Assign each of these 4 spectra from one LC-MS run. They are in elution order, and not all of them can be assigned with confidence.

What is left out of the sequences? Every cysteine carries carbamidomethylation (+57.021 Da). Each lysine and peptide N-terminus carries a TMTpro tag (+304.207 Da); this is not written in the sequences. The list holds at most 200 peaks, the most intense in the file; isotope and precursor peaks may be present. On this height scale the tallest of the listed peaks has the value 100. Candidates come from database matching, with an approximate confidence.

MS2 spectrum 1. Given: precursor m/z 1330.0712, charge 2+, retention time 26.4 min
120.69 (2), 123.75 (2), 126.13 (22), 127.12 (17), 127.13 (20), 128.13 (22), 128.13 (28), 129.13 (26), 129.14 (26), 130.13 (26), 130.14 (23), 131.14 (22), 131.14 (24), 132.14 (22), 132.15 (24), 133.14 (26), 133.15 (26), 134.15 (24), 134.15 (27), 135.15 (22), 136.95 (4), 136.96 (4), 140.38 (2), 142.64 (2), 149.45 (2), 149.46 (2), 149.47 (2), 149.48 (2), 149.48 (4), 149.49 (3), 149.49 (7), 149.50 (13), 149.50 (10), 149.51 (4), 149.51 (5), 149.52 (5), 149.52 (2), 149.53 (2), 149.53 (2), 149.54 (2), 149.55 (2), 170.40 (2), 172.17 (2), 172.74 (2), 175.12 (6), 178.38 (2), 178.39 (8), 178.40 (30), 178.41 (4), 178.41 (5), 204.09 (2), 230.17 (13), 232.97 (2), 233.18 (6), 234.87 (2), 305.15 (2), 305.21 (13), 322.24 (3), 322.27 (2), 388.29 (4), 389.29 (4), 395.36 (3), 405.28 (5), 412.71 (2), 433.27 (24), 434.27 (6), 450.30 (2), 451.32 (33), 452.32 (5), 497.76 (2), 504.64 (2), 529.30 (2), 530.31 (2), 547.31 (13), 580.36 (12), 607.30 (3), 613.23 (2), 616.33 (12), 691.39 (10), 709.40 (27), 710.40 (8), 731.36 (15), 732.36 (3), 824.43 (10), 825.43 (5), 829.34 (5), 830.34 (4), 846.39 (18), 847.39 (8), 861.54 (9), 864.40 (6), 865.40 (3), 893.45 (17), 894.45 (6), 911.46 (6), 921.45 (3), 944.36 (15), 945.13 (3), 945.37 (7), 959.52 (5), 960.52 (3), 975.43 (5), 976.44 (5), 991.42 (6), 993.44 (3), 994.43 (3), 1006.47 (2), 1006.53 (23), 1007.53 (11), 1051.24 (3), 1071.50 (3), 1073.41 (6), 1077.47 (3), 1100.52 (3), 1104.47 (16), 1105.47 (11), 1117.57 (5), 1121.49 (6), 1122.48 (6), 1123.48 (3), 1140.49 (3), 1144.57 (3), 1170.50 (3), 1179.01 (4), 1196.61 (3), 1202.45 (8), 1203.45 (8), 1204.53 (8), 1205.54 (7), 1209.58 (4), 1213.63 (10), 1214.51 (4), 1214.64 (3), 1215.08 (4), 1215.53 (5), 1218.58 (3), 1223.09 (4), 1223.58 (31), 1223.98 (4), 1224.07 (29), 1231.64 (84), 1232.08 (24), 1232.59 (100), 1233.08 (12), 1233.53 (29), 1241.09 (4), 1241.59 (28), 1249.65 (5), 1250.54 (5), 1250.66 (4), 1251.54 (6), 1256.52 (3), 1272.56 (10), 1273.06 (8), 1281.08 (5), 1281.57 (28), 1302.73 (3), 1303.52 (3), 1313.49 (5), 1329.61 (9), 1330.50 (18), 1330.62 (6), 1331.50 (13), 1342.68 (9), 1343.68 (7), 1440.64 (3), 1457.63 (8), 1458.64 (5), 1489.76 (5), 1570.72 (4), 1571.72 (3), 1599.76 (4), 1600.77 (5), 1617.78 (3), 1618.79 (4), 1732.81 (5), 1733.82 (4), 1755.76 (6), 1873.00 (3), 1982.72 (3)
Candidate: QNS[+79.9663]DDEEQPQLS[+79.9663]DEEK (prob. 99%)
PTMs: phosphorylation on S3 and phosphorylation on S12; Explained intensity: 55%
Annotation: reporter ion at 126.13 | reporter ion at 127.12 | reporter ion at 127.13 | reporter ion at 128.13 | reporter ion at 128.13 | reporter ion at 129.13 | reporter ion at 129.14 | reporter ion at 130.13 | reporter ion at 130.14 | reporter ion at 131.14 | reporter ion at 131.14 | reporter ion at 132.14 | reporter ion at 132.15 | reporter ion at 133.14 | reporter ion at 133.15 | reporter ion at 134.15 | reporter ion at 134.15 | reporter ion at 135.15 | intact tag at 305.21 | a1 at 405.28 | b1 at 433.27 | b1 M+1 at 434.27 | y1 at 451.32 | y1 M+1 at 452.32 | b2-H2O at 529.30 | b2 at 547.31 | y2 at 580.36 | b3-H3PO4 at 616.33 | y3-H2O at 691.39 | y3 at 709.40 | y3 M+1 at 710.40 | b4-H3PO4 at 731.36 | b4-H3PO4 M+1 at 732.36 | y4 at 824.43 | y4 M+1 at 825.43 | b4 at 829.34 | b4 M+1 at 830.34 | b5-H3PO4 at 846.39 | b5-H3PO4 M+1 at 847.39 | y5-H3PO4 at 893.45 | y5-H3PO4 M+1 at 894.45 | b5 at 944.36 | b5 M+1 at 945.37 | b6-H3PO4 at 975.43 | b6-H3PO4 M+1 at 976.44 | y5 at 991.42 | y6-H3PO4 at 1006.53 | y6-H3PO4 M+1 at 1007.53 | b6 at 1073.41 | b7-H3PO4 at 1104.47 | b7-H3PO4 M+1 at 1105.47 | b7 at 1202.45 | b7 M+1 at 1203.45 | y8-H3PO4 at 1231.64 | precursor-H3PO4++ at 1281.08 | b8-NH3 at 1313.49 | y9-NH3 at 1440.64 | b10-H3PO4 at 1457.63 | b10-H3PO4 M+1 at 1458.64 | b11-H3PO4 at 1570.72 | b11-H3PO4 M+1 at 1571.72 | y11-H3PO4 at 1617.78 | y11-H3PO4 M+1 at 1618.79 | y12-H3PO4 at 1732.81 | y12-H3PO4 M+1 at 1733.82

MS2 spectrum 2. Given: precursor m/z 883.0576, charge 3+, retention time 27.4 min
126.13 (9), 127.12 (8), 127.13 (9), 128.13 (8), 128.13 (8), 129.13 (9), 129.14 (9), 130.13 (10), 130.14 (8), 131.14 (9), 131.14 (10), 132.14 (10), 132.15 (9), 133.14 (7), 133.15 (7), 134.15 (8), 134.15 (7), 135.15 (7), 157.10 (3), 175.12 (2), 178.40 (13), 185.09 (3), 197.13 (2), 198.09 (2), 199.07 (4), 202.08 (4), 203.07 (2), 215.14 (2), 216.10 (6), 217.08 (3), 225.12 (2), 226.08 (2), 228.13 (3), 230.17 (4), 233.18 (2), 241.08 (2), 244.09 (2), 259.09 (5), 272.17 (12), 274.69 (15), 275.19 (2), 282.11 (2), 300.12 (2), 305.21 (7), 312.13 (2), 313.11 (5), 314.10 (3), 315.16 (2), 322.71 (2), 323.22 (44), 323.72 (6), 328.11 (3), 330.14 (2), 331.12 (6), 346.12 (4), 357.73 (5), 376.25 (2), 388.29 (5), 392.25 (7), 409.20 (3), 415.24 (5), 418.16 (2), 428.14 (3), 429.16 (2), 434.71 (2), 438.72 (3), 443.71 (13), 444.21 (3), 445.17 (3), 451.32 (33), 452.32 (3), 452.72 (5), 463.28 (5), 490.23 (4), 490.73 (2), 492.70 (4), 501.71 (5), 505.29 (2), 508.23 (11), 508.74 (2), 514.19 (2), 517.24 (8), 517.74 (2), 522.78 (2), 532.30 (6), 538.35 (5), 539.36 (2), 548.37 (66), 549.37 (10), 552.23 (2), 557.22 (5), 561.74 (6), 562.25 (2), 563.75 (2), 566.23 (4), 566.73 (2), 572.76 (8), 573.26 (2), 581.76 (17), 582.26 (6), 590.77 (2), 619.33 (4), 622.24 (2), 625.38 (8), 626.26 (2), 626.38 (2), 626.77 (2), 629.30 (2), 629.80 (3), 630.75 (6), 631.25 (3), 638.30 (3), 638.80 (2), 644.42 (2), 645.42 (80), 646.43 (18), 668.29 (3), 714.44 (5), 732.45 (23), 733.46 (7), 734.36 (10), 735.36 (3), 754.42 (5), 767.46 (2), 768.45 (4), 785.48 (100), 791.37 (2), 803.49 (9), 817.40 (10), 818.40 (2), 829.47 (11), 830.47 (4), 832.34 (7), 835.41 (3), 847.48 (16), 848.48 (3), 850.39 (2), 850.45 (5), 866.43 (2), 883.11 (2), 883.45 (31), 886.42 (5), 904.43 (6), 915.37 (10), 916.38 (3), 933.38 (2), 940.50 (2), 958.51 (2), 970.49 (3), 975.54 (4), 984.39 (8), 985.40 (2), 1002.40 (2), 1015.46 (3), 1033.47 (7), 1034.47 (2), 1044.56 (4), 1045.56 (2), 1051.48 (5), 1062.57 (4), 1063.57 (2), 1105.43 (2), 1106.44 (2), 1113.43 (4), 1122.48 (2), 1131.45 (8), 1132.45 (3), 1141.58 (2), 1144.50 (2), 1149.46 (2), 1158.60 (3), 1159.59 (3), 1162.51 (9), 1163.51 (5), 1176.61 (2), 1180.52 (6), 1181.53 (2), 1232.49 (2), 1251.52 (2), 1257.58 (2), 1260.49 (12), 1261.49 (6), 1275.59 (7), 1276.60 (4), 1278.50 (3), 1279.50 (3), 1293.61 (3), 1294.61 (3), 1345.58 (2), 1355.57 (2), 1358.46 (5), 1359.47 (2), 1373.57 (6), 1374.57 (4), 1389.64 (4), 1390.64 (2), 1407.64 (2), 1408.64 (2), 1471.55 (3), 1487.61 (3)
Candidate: SAS[+79.9663]SDTS[+79.9663]EELNSQDSPPK (prob. 60%); or SASS[+79.9663]DTS[+79.9663]EELNSQDSPPK (prob. 25%); or SAS[+79.9663]SDT[+79.9663]SEELNSQDSPPK (prob. 10%)
These differ only in where the modification sits.
Annotation for the first candidate: reporter ion at 126.13 | reporter ion at 127.12 | reporter ion at 127.13 | reporter ion at 128.13 | reporter ion at 128.13 | reporter ion at 129.13 | reporter ion at 129.14 | reporter ion at 130.13 | reporter ion at 130.14 | reporter ion at 131.14 | reporter ion at 131.14 | reporter ion at 132.14 | reporter ion at 132.15 | reporter ion at 133.14 | reporter ion at 133.15 | reporter ion at 134.15 | reporter ion at 134.15 | reporter ion at 135.15 | internal SP-CO at 157.10 | internal SP at 185.09 | internal SQ-H2O at 198.09 | internal DT-H2O at 199.07 | internal NS at 202.08 | internal SD at 203.07 | internal SQ at 216.10 | internal DT at 217.08 | internal LN at 228.13 | internal EE-H2O at 241.08 | internal QD at 244.09 | internal EE at 259.09 | y2++ at 274.69 | y2++ M+1 at 275.19 | internal DSP-H2O at 282.11 | internal DSP at 300.12 | intact tag at 305.21 | internal NSQ-H2O at 312.13 | internal SQD-H2O at 313.11 | internal LNS at 315.16 | y3++ at 323.22 | y3++ M+1 at 323.72 | internal NSQ at 330.14 | internal SQD at 331.12 | y4-H2O++ at 357.73 | b1 at 392.25 | y5-H2O++ at 415.24 | internal SQDS at 418.16 | internal NSQD at 445.17 | y1 at 451.32 | y1 M+1 at 452.32 | b2 at 463.28 | y7-H2O++ at 522.78 | b3-H3PO4 at 532.30 | y2 at 548.37 | y2 M+1 at 549.37 | b4-H3PO4 at 619.33 | y3 at 645.42 | y3 M+1 at 646.43 | y4-H2O at 714.44 | y4 at 732.45 | y4 M+1 at 733.46 | b5-H3PO4 at 734.36 | b5-H3PO4 M+1 at 735.36 | y5-H2O at 829.47 | y5-H2O M+1 at 830.47 | b5 at 832.34 | b6-H3PO4 at 835.41 | y5 at 847.48 | y5 M+1 at 848.48 | precursor-H3PO4+++ at 850.39 | b6-H2O at 915.37 | b6-H2O M+1 at 916.38 | b6 at 933.38 | y6-NH3 at 958.51 | y6 at 975.54 | b7-H3PO4 at 1002.40 | y7-H2O at 1044.56 | y7-H2O M+1 at 1045.56 | y7 at 1062.57 | y7 M+1 at 1063.57 | b8-H3PO4 at 1131.45 | b8-H3PO4 M+1 at 1132.45 | y8-H2O at 1158.60 | y8-H2O M+1 at 1159.59 | y8 at 1176.61 | b9-H3PO4 at 1260.49 | b9-H3PO4 M+1 at 1261.49 | b9 at 1358.46 | b9 M+1 at 1359.47 | b10-H3PO4 at 1373.57 | b10-H3PO4 M+1 at 1374.57 | b10 at 1471.55 | b11-H3PO4 at 1487.61

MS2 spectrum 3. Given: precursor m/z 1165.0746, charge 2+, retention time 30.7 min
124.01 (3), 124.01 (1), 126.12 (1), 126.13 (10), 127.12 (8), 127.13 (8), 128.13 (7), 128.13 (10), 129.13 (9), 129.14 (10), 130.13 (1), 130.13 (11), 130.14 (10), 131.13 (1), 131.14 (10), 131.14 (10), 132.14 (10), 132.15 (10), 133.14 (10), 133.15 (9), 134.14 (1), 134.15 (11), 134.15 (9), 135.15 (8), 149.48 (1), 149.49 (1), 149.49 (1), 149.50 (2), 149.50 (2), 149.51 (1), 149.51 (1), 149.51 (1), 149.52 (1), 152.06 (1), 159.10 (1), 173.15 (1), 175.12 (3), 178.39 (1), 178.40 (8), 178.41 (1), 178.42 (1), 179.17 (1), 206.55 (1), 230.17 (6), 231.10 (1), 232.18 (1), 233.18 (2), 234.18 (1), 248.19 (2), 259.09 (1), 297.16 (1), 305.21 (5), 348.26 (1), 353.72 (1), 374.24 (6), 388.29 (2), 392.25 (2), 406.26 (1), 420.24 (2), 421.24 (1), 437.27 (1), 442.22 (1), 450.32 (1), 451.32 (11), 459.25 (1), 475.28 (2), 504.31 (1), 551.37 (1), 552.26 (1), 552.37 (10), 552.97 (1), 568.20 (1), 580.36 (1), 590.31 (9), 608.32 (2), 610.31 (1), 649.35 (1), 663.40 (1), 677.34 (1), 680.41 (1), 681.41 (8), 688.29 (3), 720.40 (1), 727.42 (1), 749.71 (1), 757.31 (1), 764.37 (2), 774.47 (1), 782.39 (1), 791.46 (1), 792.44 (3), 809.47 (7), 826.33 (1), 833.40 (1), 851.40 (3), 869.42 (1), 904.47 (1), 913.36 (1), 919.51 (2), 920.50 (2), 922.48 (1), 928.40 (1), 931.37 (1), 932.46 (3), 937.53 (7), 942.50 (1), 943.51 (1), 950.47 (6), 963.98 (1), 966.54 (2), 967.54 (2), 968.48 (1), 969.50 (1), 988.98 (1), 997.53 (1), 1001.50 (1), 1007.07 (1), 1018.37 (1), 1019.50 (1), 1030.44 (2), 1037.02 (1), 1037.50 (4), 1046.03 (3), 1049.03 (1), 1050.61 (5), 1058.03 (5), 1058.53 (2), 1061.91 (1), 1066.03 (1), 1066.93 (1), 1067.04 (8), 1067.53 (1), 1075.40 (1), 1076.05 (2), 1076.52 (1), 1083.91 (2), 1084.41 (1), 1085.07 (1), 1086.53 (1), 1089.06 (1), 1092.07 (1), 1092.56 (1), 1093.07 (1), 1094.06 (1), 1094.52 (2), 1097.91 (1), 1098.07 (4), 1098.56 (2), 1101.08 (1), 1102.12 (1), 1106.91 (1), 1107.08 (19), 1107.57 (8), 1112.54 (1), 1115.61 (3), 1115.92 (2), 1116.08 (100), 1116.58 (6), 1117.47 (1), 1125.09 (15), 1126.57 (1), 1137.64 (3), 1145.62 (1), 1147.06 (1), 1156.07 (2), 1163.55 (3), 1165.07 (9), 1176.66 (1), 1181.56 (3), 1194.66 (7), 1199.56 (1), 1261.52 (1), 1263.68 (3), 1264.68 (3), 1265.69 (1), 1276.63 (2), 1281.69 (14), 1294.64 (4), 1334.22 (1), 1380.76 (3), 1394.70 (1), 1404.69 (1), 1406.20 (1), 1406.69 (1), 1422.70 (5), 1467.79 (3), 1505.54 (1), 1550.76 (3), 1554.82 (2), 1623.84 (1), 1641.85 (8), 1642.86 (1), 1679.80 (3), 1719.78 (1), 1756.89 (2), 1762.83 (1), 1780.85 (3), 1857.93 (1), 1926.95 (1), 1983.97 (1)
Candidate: S[+79.9663]TDSSSVSGSLQQETK (prob. 80%); or ST[+79.9663]DSSSVSGSLQQETK (prob. 15%)
These differ only in where the modification sits.
Annotation for the first candidate: reporter ion at 126.12 | reporter ion at 126.13 | reporter ion at 127.12 | reporter ion at 127.13 | reporter ion at 128.13 | reporter ion at 128.13 | reporter ion at 129.13 | reporter ion at 129.14 | reporter ion at 130.13 | reporter ion at 130.13 | reporter ion at 130.14 | reporter ion at 131.13 | reporter ion at 131.14 | reporter ion at 131.14 | reporter ion at 132.14 | reporter ion at 132.15 | reporter ion at 133.14 | reporter ion at 133.15 | reporter ion at 134.14 | reporter ion at 134.15 | reporter ion at 134.15 | reporter ion at 135.15 | internal ET at 231.10 | intact tag at 305.21 | y1 at 451.32 | b2-H3PO4 at 475.28 | y2 at 552.37 | b3-H3PO4 at 590.31 | y3-H2O at 663.40 | b4-H3PO4 at 677.34 | y3 at 681.41 | b3 at 688.29 | b4-H2O at 757.31 | b5-H3PO4 at 764.37 | y4-H2O at 791.46 | y4-NH3 at 792.44 | y4 at 809.47 | b6-H3PO4 at 851.40 | y5-H2O at 919.51 | y5-NH3 at 920.50 | b6-H2O at 931.37 | y5 at 937.53 | b7-H3PO4 at 950.47 | b7-H2O at 1030.44 | b8-H3PO4 at 1037.50 | y6 at 1050.61 | b9-H3PO4 at 1094.52 | precursor-H3PO4++ at 1116.08 | precursor-H3PO4++ M+1 at 1116.58 | b8-H2O at 1117.47 | y7 at 1137.64 | precursor-H2O++ at 1156.07 | precursor++ at 1165.07 | y8-H2O at 1176.66 | b10-H3PO4 at 1181.56 | y8 at 1194.66 | b10-H2O at 1261.52 | y9-H2O at 1263.68 | y9-H2O M+1 at 1264.68 | y9-H2O M+2 at 1265.69 | y9 at 1281.69 | b11-H3PO4 at 1294.64 | y10 at 1380.76 | b12-H3PO4 at 1422.70 | y11 at 1467.79 | b13-H3PO4 at 1550.76 | y12 at 1554.82 | y13-H2O at 1623.84 | y13 at 1641.85 | y13 M+1 at 1642.86 | b14-H3PO4 at 1679.80 | y14 at 1756.89 | b15-H3PO4 at 1780.85 | y15 at 1857.93

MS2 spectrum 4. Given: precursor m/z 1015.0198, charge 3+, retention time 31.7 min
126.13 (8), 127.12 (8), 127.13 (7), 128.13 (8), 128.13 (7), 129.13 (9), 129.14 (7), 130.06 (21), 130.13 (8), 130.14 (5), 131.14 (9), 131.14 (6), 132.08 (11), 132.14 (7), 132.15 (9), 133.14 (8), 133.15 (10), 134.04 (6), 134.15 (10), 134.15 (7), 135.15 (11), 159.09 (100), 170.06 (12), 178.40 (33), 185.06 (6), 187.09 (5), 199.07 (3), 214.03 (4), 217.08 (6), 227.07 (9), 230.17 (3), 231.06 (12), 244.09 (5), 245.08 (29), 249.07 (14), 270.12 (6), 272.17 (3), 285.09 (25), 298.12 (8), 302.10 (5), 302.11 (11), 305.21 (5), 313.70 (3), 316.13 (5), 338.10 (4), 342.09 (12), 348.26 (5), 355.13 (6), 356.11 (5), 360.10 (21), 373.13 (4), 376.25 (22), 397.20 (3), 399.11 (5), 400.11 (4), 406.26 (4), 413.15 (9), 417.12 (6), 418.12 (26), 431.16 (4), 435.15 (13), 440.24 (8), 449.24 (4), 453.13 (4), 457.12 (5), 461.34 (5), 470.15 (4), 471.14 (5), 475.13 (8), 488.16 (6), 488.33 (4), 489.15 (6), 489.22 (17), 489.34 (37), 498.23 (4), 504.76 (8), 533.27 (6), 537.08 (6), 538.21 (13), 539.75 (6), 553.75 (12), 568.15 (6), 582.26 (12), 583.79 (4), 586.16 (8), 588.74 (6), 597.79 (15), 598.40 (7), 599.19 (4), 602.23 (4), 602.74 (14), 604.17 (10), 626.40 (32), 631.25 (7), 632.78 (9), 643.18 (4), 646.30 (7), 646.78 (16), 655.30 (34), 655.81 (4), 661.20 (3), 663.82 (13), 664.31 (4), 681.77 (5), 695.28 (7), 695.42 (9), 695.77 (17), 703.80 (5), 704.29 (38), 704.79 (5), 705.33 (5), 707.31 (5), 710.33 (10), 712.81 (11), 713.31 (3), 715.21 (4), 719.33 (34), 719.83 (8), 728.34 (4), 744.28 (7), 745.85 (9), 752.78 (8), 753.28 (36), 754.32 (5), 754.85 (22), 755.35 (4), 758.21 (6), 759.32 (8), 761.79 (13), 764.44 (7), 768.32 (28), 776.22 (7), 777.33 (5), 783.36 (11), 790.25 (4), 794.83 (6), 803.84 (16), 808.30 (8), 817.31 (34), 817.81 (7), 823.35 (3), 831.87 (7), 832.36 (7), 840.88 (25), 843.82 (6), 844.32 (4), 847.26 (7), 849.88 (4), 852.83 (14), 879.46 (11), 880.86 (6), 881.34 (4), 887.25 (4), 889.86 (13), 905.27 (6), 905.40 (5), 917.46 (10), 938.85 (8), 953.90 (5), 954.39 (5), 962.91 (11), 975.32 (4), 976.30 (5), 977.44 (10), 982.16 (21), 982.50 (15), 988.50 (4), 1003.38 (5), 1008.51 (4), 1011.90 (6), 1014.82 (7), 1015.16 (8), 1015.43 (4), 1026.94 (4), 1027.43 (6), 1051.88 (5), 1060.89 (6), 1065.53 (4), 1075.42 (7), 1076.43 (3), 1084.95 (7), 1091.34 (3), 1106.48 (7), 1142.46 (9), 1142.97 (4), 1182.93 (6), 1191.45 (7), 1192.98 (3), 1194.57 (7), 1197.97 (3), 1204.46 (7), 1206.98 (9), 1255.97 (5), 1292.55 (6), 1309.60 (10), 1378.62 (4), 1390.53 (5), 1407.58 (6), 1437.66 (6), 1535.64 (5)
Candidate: AIHS[+79.9663]S[+79.9663]DEGEDQAGDEDEDDEWDD (prob. 99%)
PTMs: phosphorylation on S4 and phosphorylation on S5; Explained intensity: 54%
Annotation: reporter ion at 126.13 | reporter ion at 127.12 | reporter ion at 127.13 | reporter ion at 128.13 | reporter ion at 128.13 | reporter ion at 129.13 | reporter ion at 129.14 | reporter ion at 130.13 | reporter ion at 130.14 | reporter ion at 131.14 | reporter ion at 131.14 | reporter ion at 132.14 | reporter ion at 132.15 | reporter ion at 133.14 | reporter ion at 133.15 | reporter ion at 134.15 | reporter ion at 134.15 | reporter ion at 135.15 | immonium W at 159.09 | internal DE-CO at 217.08 | internal DE-H2O at 227.07 | y2-H2O at 231.06 | internal DQ at 244.09 | internal DE at 245.08 | y2 at 249.07 | internal EW-H2O at 298.12 | internal DEG at 302.10 | internal WD at 302.11 | intact tag at 305.21 | b3++ at 313.70 | internal EW at 316.13 | internal DED-H2O at 342.09 | a1 at 348.26 | internal EDQ-H2O at 355.13 | internal DED at 360.10 | internal EDQ at 373.13 | b1 at 376.25 | b4++ at 397.20 | internal DEW-H2O at 413.15 | internal GDED at 417.12 | internal DEW at 431.16 | y3 at 435.15 | a2 at 461.34 | internal DEDD at 475.13 | internal DEDE at 489.15 | b6-H3PO4++ at 489.22 | b2 at 489.34 | b6++ at 538.21 | b7-H3PO4++ at 553.75 | b8-H3PO4++ at 582.26 | a3 at 598.40 | b7++ at 602.74 | b3 at 626.40 | b8++ at 631.25 | b9-H3PO4++ at 646.78 | b4-H3PO4 at 695.42 | b9++ at 695.77 | b10-H3PO4++ at 704.29 | b10-H3PO4++ M+1 at 704.79 | b10-H2O++ at 744.28 | b10++ at 753.28 | b11-H3PO4++ at 768.32 | b12-H3PO4++ at 803.84 | b11-H2O++ at 808.30 | b11++ at 817.31 | b11++ M+1 at 817.81 | b13-H3PO4++ at 832.36 | b12-H2O++ at 843.82 | b12++ at 852.83 | b13++ at 881.34 | b14-H3PO4++ at 889.86 | b14++ at 938.85 | b15-H3PO4++ at 954.39 | b6-H3PO4 at 977.44 | b15++ at 1003.38 | b16-H3PO4++ at 1011.90 | b16-H2O++ at 1051.88 | b16++ at 1060.89 | b6 at 1075.42 | b6 M+1 at 1076.43 | b7-H3PO4 at 1106.48 | b18++ at 1182.93 | b19-H3PO4++ at 1191.45 | b7 at 1204.46 | b20-H3PO4++ at 1255.97 | b9-H3PO4 at 1292.55 | b9 at 1390.53 | b10-H3PO4 at 1407.58 | b11-H3PO4 at 1535.64

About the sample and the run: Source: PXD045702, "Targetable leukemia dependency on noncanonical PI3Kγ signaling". The analysed material came from Homo sapiens. The study examines the dependency of acute leukemia cells on noncanonical PI3Kγ signaling, including PAK1 as a substrate, and the effects of the PI3Kγ inhibitor eganelisib. These runs are two injections of one TMTpro-18plex multiplexed phosphopeptide-enriched sample, so the conditions are mixed within each run. Urea lysis, reduction/alkylation, LysC/trypsin digestion, TMTpro-18plex labelling, Fe-NTA phosphopeptide enrichment (mini-phos), StageTip desalting; nanoLC on Accucore C18 column, Orbitrap Fusion Lumos with FAIMSpro, high-resolution MS2. Sample details: extract: phosphopeptide enrichment (Fe-NTA). Proteins were subjected to digestion with trypsin. Mass spectrometer Orbitrap Fusion Lumos, fragmentation HCD.